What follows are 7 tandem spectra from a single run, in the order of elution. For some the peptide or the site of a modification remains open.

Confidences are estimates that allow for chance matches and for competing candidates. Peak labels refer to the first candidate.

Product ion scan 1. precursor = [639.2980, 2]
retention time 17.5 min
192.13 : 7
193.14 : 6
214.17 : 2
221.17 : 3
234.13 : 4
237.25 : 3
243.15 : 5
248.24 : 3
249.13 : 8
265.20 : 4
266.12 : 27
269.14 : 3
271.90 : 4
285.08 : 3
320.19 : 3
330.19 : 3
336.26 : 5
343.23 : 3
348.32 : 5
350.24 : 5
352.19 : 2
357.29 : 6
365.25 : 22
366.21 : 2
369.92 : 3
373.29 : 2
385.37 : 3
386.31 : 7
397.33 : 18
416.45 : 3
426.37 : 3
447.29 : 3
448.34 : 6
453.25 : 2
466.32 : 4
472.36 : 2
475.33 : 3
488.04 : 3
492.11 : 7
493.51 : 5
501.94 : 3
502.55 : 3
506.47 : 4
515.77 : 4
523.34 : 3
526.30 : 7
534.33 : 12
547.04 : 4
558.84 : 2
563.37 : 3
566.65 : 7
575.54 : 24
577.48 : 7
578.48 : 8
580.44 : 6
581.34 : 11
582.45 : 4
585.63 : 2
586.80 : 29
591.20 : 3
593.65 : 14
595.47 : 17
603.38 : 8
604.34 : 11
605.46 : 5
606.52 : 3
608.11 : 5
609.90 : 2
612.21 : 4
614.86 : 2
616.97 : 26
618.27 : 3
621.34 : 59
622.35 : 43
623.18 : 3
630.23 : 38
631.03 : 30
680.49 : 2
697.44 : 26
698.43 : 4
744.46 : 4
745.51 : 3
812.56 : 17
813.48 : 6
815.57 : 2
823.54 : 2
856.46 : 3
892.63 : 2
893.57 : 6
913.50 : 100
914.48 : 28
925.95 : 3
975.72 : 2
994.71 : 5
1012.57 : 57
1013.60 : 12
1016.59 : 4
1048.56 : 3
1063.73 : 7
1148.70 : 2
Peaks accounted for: [(248.24, "b2-H2O"), (266.12, "b2"), (365.25, "b3"), (366.21, "b3 iso1"), (447.29, "y4"), (448.34, "b4-H2O"), (466.32, "b4"), (534.33, "y5"), (563.37, "b5-H2O"), (575.54, "y10^2+"), (581.34, "b5"), (582.45, "b5 iso1"), (630.23, "p-H2O^2+"), (697.44, "y6"), (698.43, "y6 iso1"), (744.46, "b6"), (745.51, "b6 iso1"), (812.56, "y7"), (913.50, "y8"), (914.48, "y8 iso1"), (1012.57, "y9"), (1013.60, "y9 iso1"), (1016.59, "b9")]
Ranked matches:
1) [Carbamidomethyl]-AHVTDYSNASR, probability 0.35
2) AH[Carbamidomethyl]VTDYSNASR, probability 0.30
The doubt is over which residue is modified.

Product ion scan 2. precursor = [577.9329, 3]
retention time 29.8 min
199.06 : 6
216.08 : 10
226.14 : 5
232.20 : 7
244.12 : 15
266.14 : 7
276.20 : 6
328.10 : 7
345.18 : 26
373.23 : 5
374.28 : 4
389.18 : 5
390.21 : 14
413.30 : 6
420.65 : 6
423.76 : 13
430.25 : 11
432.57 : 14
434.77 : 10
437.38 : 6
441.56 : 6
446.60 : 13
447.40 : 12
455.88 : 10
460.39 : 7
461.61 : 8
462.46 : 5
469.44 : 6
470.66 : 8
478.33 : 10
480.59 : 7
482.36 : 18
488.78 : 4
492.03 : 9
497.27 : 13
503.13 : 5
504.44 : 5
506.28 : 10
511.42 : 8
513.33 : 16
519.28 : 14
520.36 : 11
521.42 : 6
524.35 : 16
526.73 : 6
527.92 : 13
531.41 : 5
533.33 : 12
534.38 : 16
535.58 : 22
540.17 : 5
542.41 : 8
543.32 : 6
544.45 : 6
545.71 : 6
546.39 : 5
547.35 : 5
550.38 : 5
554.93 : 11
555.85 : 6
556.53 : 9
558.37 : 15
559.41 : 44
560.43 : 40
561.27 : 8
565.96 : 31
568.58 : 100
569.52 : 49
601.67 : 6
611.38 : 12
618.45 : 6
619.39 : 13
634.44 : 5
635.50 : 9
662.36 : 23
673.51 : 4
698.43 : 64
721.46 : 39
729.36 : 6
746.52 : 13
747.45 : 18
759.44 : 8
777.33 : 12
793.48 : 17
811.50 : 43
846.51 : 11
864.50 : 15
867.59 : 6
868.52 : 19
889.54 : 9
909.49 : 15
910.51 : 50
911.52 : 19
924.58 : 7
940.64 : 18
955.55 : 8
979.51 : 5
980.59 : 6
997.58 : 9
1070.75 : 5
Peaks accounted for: [(244.12, "b4^2+"), (389.18, "y7^2+"), (434.77, "b7^2+"), (460.39, "y4"), (478.33, "b8^2+"), (506.28, "y9^2+"), (558.37, "b5"), (662.36, "y6"), (721.46, "b6"), (759.44, "y7-H2O"), (777.33, "y7"), (793.48, "b14^2+ or y14-H2O^2+"), (864.50, "y8"), (868.52, "b7"), (955.55, "b8")]
Ranked matches:
1) KQETAYFSDSN[Deamidated]GQQK, probability 0.90
Chemical formula: C73H110N20O29; Theoretical neutral mass: 1730.7748 Da

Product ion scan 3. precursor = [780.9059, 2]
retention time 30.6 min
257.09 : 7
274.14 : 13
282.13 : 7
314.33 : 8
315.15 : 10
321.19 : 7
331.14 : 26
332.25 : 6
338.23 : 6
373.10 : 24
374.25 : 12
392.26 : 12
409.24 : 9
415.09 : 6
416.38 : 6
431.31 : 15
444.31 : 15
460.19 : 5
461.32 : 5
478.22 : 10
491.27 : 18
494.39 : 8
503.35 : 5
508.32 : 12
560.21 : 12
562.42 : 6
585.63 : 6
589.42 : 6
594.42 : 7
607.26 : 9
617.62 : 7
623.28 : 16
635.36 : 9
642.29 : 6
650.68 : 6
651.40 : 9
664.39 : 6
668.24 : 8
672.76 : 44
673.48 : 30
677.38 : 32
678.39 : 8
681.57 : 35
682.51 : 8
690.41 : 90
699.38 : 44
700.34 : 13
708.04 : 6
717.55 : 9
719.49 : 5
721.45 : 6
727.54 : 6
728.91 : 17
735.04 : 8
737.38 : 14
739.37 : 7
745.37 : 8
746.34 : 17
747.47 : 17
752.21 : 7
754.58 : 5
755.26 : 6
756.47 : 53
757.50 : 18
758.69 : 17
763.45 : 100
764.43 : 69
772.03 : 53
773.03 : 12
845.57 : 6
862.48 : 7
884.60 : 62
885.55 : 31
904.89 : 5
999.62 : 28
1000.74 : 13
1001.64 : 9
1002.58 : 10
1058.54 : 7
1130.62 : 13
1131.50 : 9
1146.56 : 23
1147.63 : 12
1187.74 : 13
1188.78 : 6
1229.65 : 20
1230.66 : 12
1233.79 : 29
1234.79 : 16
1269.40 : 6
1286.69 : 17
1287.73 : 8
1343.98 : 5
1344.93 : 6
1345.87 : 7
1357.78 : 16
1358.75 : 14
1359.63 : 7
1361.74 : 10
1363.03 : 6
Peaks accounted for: [(374.25, "y3"), (503.35, "y4"), (562.42, "b5"), (617.62, "y10^2+"), (677.38, "b6"), (678.39, "b6 iso1"), (681.57, "y11^2+"), (699.38, "y6"), (700.34, "y6 iso1"), (745.37, "y12^2+"), (772.03, "p-H2O^2+"), (845.57, "b7-NH3"), (862.48, "b7"), (884.60, "y7"), (885.55, "y7 iso1"), (999.62, "y8"), (1000.74, "y8 iso1"), (1058.54, "b9"), (1146.56, "y9"), (1147.63, "y9 iso1"), (1187.74, "b10"), (1188.78, "b10 iso1"), (1233.79, "y10"), (1234.79, "y10 iso1"), (1286.69, "b11"), (1287.73, "b11 iso1"), (1361.74, "y11")]
Ranked matches:
1) AQQSFDK[Carbamidomethyl]PVEVQK, probability 0.45
2) AQQSFDKPVEVQK[Carbamidomethyl], probability 0.20
3) AQQSFDKPVE[Carbamidomethyl]VQK, probability 0.10
The doubt is over which residue is modified.

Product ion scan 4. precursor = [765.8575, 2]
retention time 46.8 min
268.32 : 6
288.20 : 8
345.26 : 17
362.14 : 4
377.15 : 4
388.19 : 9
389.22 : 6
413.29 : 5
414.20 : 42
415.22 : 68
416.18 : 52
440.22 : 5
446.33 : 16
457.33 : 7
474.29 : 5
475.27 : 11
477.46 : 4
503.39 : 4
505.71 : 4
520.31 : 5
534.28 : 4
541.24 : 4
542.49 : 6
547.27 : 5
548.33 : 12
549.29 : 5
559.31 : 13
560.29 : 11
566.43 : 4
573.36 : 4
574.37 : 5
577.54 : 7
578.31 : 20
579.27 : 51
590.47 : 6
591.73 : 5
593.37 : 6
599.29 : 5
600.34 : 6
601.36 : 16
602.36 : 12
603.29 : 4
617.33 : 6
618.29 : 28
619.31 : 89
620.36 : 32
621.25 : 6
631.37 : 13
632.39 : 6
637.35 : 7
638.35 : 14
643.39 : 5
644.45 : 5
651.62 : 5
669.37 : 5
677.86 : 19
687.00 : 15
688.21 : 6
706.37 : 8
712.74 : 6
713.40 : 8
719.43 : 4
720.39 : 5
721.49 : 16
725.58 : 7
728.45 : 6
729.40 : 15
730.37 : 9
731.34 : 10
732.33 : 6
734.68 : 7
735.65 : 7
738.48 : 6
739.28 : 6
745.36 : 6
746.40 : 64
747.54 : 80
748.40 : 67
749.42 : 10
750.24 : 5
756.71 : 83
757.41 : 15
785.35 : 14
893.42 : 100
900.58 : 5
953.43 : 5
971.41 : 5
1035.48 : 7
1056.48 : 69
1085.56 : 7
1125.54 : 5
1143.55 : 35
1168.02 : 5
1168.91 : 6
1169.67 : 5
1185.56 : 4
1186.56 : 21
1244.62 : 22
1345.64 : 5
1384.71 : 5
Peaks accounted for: [(345.26, "y3"), (388.19, "b4"), (446.33, "y4"), (457.33, "b5-H2O"), (475.27, "b5"), (560.29, "y5"), (631.37, "y6"), (632.39, "y6 iso1"), (638.35, "b6"), (677.86, "y12-H2O^2+"), (687.00, "y12^2+"), (721.49, "y13-H2O^2+"), (728.45, "y7-H2O"), (729.40, "y7-NH3"), (730.37, "y7-NH3 iso1"), (746.40, "y7"), (756.71, "p-H2O^2+"), (785.35, "b7"), (893.42, "y8"), (953.43, "b9-H2O"), (971.41, "b9"), (1056.48, "y9"), (1085.56, "b10"), (1125.54, "y10-H2O"), (1143.55, "y10"), (1186.56, "b11"), (1244.62, "y11"), (1384.71, "b13")]
Ranked matches:
1) ASQTSYFN[Deamidated]ANTPTK, probability 0.99
Chemical formula: C66H99N17O25; Theoretical neutral mass: 1529.6998 Da

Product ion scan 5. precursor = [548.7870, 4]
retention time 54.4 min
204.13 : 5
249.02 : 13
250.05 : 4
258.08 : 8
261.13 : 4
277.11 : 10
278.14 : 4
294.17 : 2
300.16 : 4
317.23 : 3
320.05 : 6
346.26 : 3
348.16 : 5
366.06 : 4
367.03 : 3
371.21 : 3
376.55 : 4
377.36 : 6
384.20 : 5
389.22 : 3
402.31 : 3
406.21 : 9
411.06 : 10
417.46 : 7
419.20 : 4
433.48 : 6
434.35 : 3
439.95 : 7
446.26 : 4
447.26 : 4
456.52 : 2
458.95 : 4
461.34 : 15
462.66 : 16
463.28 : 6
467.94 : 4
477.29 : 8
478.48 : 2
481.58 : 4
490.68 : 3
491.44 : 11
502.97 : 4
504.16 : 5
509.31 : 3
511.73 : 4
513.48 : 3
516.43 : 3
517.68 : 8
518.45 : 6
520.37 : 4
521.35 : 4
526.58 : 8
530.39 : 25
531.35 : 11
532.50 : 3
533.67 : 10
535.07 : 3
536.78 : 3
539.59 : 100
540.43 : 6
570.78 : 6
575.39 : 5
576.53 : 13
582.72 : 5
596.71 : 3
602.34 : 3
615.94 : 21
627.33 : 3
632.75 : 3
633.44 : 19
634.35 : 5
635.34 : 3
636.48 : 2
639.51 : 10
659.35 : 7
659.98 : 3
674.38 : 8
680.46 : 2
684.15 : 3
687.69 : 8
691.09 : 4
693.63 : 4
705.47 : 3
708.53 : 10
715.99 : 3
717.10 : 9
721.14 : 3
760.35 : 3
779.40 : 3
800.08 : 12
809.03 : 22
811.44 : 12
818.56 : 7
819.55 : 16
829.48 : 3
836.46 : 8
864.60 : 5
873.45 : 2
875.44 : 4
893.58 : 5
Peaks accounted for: nothing assigned
Ranked matches: no reliable match

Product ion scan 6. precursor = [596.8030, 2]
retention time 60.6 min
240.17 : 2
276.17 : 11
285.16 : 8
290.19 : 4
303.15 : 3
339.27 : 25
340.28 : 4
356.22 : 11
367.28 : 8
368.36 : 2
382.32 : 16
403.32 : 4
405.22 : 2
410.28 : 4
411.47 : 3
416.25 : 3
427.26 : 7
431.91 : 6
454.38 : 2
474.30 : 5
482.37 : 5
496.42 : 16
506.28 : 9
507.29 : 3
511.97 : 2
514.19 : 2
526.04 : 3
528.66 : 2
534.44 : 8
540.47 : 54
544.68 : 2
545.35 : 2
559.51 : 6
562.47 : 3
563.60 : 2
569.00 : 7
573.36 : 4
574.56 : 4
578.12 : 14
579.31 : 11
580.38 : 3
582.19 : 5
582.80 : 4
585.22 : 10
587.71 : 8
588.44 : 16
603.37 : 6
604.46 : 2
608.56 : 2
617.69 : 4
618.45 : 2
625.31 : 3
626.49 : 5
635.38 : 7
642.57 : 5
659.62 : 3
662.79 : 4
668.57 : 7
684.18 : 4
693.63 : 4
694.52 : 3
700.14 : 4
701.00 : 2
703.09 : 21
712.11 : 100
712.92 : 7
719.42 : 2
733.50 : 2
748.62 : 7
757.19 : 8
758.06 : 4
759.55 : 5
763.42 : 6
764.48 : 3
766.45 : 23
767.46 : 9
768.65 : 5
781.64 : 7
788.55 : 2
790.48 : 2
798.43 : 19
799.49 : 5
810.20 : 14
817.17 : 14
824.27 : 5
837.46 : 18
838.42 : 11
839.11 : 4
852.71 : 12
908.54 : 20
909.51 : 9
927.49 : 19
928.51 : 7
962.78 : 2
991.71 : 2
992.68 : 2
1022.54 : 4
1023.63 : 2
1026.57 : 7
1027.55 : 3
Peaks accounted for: [(285.16, "b2"), (290.19, "y2"), (339.27, "b3-NH3"), (356.22, "b3"), (403.32, "y3"), (410.28, "b4-NH3"), (427.26, "b4"), (474.30, "y4"), (573.36, "b5-NH3"), (603.37, "y5"), (604.46, "y5 iso1"), (719.42, "b6"), (766.45, "y6"), (767.46, "y6 iso1"), (790.48, "b7"), (837.46, "y7"), (838.42, "y7 iso1"), (908.54, "y8"), (909.51, "y8 iso1"), (1022.54, "y9"), (1023.63, "y9 iso1")]
Ranked matches:
1) [Carbamidomethyl]-LNAAYEAIDR, probability 0.85
Chemical formula: C51H81N15O18; Theoretical neutral mass: 1191.5884 Da

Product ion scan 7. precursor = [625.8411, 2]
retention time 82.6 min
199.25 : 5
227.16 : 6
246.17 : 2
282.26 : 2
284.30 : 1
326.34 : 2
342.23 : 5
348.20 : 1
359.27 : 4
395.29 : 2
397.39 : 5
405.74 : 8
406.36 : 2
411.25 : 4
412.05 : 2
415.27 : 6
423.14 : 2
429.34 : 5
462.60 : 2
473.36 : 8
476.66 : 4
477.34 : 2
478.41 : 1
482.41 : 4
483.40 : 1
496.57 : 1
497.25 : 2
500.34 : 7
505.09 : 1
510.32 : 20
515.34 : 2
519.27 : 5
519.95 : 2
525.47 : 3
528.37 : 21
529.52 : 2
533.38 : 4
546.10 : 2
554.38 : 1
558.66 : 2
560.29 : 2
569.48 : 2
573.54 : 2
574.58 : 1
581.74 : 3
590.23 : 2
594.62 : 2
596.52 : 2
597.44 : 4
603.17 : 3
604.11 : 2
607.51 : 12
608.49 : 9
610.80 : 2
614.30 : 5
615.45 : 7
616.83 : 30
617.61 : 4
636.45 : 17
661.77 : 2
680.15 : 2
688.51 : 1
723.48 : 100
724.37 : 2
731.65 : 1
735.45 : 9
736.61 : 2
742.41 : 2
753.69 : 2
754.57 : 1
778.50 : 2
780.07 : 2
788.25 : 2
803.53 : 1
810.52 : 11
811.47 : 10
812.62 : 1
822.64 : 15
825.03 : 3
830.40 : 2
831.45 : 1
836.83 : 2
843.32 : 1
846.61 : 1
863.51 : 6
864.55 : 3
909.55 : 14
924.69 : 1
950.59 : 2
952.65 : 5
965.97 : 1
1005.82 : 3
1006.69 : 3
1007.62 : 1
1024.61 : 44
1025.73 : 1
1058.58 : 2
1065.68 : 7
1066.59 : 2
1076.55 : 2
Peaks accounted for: [(199.25, "a2"), (246.17, "y2"), (359.27, "y3"), (411.25, "b4-H2O"), (429.34, "b4"), (473.36, "y4"), (510.32, "b5-H2O"), (528.37, "b5"), (529.52, "b5 iso1"), (569.48, "y10^2+"), (597.44, "b6-H2O"), (615.45, "b6"), (616.83, "p-H2O^2+"), (636.45, "y5"), (723.48, "y6"), (724.37, "y6 iso1"), (778.50, "b7"), (822.64, "y7"), (909.55, "y8"), (1006.69, "y9-H2O"), (1007.62, "y9-H2O iso1"), (1024.61, "y9"), (1025.73, "y9 iso1"), (1058.58, "b10-H2O")]
Ranked matches:
1) LLDSVSYNLAR, probability 0.99
Chemical formula: C55H91N15O18; Theoretical neutral mass: 1249.6667 Da; Cleavage: one end was not made by the enzyme

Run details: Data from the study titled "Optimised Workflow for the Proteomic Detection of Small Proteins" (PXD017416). The sample is from Bacillus subtilis subsp. subtilis str. 168. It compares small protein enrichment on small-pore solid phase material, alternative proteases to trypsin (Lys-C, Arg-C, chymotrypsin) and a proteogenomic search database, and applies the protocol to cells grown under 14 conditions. Sample details: strain: 168 trp+; material: cells; extract: trypsin digest; method: LTQ Orbitrap Elite, CID. Enzyme used for proteolysis: trypsin. For these spectra the fragmentation method was CID. Expect fragment mass errors of up to 0.5 m/z.